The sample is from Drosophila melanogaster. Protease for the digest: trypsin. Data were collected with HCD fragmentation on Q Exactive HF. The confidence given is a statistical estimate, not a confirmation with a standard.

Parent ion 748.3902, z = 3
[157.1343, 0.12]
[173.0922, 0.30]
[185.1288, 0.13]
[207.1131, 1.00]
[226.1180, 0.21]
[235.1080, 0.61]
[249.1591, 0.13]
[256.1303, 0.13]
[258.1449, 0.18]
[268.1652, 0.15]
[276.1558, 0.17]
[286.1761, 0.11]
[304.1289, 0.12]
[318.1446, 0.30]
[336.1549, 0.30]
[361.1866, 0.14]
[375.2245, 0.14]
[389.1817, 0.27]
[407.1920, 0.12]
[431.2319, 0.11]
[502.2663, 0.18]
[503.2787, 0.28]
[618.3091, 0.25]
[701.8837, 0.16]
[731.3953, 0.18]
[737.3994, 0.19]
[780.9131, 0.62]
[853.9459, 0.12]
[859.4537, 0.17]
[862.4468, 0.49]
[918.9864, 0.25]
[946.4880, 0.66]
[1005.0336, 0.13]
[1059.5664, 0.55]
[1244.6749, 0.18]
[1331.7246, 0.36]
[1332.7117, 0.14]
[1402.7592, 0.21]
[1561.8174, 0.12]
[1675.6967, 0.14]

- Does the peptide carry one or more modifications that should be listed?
  Yes. Reportable: carbamidomethylation on K11.

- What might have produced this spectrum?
  1. YATALYSAASK[Carbamidomethyl]LSQLDQVEK	90%

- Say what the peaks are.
  276.1558 [y2+]; 375.2245 [y3+]; 503.2787 [y4+]; 618.3091 [y5+]; 731.3953 [y6+]; 859.4537 [y7+]; 946.4880 [y8+]; 1059.5664 [y9+]; 1244.6749 [y10+]; 1331.7246 [y11+]; 1402.7592 [y12+]; 701.8837 [y12++]; 737.3994 [y13++]; 780.9131 [y14++]; 862.4468 [y15++]; 918.9864 [y16++]; 1005.0336 [y18++]; 235.1080 [b2+]; 336.1549 [b3+]; 407.1920 [b4+]; 258.1449 [y2-H2O+]; 853.9459 [y15-NH3++]; 318.1446 [b3-H2O+]; 389.1817 [b4-H2O+]; 502.2663 [b5-H2O+]; 207.1131 [a2+]; 157.1343 [internal AL-CO]; 173.0922 [internal AT]; 185.1288 [internal AL]; 268.1652 [internal TAL-H2O]; 286.1761 [internal TAL]

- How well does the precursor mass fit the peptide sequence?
  Using the theoretical m/z of 748.3900, one obtains an error of +0.3 ppm.

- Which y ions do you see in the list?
  y2, y3, y4, y5, y6, y7, y8, y9, y10, y11, y12, y13, y14, y15, y16 and y18.

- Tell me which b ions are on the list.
  b2, b3 and b4.